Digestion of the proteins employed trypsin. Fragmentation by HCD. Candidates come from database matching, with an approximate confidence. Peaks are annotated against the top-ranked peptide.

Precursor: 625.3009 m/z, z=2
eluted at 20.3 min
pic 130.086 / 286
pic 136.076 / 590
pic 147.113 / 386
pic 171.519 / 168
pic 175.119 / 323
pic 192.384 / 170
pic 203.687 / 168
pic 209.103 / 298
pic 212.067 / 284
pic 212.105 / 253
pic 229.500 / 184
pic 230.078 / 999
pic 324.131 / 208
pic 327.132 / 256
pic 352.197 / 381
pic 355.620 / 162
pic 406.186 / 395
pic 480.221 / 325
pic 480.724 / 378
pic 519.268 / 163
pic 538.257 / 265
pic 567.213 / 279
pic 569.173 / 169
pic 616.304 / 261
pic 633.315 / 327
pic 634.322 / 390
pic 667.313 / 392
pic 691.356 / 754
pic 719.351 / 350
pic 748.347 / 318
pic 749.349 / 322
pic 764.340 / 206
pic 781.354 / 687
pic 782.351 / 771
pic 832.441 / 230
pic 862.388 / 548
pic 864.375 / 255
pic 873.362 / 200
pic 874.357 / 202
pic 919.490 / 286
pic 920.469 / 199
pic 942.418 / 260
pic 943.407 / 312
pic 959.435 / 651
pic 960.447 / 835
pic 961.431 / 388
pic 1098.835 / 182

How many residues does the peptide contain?
Its length is 11 residues.

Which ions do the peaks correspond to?
147.113 y1; 719.351 y6; 832.441 y7; 919.490 y8; 230.078 b2; 130.086 y1-17; 212.067 b2-18; 616.304 parent-18^2

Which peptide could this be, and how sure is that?
DNTSLNEELSK
Confidence: 99%
Likely co-fragmented peptide: TLHADENMPNDNIC(+57.02)AR, 3+, precursor 624.28. Ions: 175.119 y1; 352.197 b3; 406.186 y3; 519.268 y4; 633.315 y5; 862.388 y7; 959.435 y8